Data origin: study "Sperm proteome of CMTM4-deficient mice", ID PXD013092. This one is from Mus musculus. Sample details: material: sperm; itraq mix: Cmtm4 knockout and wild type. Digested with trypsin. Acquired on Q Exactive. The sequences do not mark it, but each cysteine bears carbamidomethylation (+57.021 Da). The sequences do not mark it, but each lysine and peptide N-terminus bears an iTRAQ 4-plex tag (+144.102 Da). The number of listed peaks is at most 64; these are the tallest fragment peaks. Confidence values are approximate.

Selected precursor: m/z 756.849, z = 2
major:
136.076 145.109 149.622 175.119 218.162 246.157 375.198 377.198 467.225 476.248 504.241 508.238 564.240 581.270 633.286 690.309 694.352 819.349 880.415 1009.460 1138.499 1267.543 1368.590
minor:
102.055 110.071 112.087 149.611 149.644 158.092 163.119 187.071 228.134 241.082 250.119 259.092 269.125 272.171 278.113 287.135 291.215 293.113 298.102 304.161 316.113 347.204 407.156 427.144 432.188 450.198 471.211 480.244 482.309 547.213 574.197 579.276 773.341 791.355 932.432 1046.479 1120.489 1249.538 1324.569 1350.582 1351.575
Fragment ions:
m/z 175.12: y1 +R
m/z 304.16: y2 +E
m/z 467.23: y3 +Y
m/z 581.27: y4 +N
m/z 694.35: y5 +I
m/z 880.42: y7 +GE
m/z 1009.46: y8 +E
m/z 1138.50: y9 +E
m/z 1267.54: y10 +E
m/z 246.16: b1 +T
m/z 375.20: b2 +E
m/z 504.24: b3 +E
m/z 633.29: b4 +E
m/z 690.31: b5 +G
m/z 819.35: b6 +E
m/z 932.43: b7 +I
m/z 1046.48: b8 +N
m/z 158.09: y1-NH3
m/z 287.14: y2-NH3
m/z 450.20: y3-NH3
m/z 564.24: y4-NH3
m/z 1120.49: y9-H2O
m/z 1249.54: y10-H2O
m/z 218.16: a1
m/z 347.20: a2
m/z 476.25: a3
m/z 791.36: a6
m/z 187.07: int EG
m/z 228.13: int IN
m/z 241.08: int EE-H2O
m/z 250.12: int NY-CO
m/z 259.09: int EE
m/z 278.11: int NY
m/z 293.11: int YE
m/z 298.10: int EEG-H2O
m/z 316.11: int EEG
m/z 407.16: int NYE
m/z 102.06: imm. E
m/z 112.09: imm. R-NH3
m/z 136.08: imm. Y
m/z 145.11: whole tag
Hits: {"TEEEGEINYER": "99%"}
Backbone bonds with an ion: 10 of 10
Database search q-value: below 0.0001